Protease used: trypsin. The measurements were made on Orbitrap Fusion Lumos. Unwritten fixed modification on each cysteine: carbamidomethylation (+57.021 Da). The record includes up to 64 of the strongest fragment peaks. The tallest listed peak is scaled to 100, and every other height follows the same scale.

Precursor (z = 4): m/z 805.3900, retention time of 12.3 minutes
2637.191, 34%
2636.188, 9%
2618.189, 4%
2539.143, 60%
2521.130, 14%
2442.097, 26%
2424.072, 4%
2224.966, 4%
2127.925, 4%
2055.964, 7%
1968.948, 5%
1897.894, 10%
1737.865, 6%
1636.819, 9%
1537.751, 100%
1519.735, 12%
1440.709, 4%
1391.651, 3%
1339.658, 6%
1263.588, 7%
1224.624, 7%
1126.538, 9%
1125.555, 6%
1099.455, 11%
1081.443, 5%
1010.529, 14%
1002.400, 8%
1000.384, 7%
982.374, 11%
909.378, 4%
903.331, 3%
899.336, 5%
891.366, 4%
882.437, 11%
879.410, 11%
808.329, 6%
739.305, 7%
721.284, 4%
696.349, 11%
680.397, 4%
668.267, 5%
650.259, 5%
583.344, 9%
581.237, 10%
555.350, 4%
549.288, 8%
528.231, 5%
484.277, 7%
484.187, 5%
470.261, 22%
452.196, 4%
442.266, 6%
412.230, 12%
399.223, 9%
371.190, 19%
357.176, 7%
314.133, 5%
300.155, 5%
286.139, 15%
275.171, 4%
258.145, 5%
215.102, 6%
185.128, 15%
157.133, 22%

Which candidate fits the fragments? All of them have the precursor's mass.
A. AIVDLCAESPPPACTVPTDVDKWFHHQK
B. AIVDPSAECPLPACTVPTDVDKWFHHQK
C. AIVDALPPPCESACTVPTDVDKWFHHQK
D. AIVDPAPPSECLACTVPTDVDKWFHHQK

C; AIVDALPPPCESACTVPTDVDKWFHHQK. Count the b and y ions that match: 17 for A, 19 for B, 25 for C and 17 for D.

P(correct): 99%
Matched peaks:
1537.751 y12
2539.143 y21
2442.097 y20
157.133 a2
470.261 b5
185.128 b2
286.139 int. VDA
2521.130 y21-H2O
1010.529 y7
1519.735 y12-H2O
412.230 y3
879.410 y22(3+)
882.437 y6
696.349 y5
1897.894 y15
581.237 int. PPPCE
583.344 b6
2636.188 y22
1636.819 y13
399.223 b4
549.288 y4
2055.964 y17
1224.624 y9
1737.865 y14
442.266 a5
1339.658 y10
215.102 int. VD
1125.555 y8
300.155 int. DAL
314.133 int. PTD
528.231 int. PTDVD
668.267 int. PPPCES
1968.948 y16
484.187 int. PPCE
258.145 y2-NH3
2618.189 y22-H2O
452.196 int. PPPC
275.171 y2
2424.072 y20-H2O
680.397 b7
555.350 a6
1440.709 y11